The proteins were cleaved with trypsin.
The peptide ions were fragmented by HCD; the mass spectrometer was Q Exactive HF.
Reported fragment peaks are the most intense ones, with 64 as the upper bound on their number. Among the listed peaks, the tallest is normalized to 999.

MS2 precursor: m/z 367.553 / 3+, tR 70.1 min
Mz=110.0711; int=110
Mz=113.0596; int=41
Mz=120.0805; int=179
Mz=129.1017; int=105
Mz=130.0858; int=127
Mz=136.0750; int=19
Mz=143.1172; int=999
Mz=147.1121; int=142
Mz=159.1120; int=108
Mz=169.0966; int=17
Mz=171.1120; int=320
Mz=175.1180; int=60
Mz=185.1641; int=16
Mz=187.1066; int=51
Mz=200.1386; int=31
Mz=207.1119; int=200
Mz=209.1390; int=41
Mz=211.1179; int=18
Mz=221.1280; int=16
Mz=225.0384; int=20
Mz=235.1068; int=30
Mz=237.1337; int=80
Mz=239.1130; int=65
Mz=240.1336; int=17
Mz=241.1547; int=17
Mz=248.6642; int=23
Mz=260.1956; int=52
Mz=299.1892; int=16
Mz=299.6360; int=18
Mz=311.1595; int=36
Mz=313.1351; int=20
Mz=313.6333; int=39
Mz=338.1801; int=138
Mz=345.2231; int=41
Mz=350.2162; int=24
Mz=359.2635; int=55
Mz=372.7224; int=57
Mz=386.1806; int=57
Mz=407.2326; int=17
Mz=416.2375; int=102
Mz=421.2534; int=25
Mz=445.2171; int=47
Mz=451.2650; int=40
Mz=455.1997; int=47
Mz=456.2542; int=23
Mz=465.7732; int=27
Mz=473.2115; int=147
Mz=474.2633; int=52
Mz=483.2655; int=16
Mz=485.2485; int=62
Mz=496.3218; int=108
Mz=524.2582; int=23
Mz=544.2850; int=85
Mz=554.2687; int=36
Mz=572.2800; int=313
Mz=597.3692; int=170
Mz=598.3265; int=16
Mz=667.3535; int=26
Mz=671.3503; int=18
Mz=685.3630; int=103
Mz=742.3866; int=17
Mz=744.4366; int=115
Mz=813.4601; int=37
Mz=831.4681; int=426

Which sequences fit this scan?
#1 VAVSFTHVIK (0.99)

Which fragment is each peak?
110.0711 [immonium H], 120.0805 [immonium F], 129.1017 [y1-H2O], 130.0858 [y1-NH3], 143.1172 [a2], 147.1121 [y1], 159.1120 [int VS-CO], 169.0966 [int VS-H2O], 171.1120 [b2], 187.1066 [int VS], 207.1119 [int SF-CO], 209.1390 [int HV-CO], 211.1179 [int TH-CO], 235.1068 [int SF], 237.1337 [int HV], 239.1130 [int TH], 248.6642 [y4²⁺], 260.1956 [y2], 299.1892 [y5²⁺], 338.1801 [int THV], 350.2162 [int HVI], 359.2635 [y3], 372.7224 [y6²⁺], 386.1806 [int FTH], 407.2326 [y7-H2O²⁺], 416.2375 [y7²⁺], 451.2650 [int THVI], 465.7732 [y8²⁺], 473.2115 [int SFTH], 485.2485 [int FTHV], 496.3218 [y4], 597.3692 [y5], 742.3866 [b7], 744.4366 [y6], 813.4601 [y7-H2O], 831.4681 [y7]

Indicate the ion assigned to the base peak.
m/z 143.1172 is labelled a2, which refers to the first 2 residues (VA), charge 1+, minus CO.

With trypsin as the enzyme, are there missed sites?
No site was missed.